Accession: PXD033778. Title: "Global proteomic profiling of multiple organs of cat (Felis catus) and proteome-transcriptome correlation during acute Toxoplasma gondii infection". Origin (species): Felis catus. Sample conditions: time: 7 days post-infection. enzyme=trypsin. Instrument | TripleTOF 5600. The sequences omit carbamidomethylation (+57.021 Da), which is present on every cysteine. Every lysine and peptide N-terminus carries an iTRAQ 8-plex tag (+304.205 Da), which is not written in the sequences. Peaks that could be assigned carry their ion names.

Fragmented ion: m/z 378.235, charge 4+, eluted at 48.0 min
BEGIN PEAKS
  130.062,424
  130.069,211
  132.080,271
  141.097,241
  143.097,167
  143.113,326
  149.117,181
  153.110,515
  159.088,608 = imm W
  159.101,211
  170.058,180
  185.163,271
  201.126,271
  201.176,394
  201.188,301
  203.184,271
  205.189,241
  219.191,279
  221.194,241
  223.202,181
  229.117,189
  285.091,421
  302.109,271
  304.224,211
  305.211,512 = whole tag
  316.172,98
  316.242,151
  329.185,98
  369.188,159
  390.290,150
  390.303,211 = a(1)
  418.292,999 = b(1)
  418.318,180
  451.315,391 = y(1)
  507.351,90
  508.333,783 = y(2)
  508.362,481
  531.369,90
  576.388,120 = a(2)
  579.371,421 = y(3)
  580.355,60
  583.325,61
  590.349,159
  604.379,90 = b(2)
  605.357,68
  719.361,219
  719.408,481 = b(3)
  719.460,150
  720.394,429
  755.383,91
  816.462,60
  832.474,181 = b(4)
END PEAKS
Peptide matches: {"LWDLVAGK": 0.99}
Monoisotopic mass: 1508.9176 Da; Matched intensity: 35%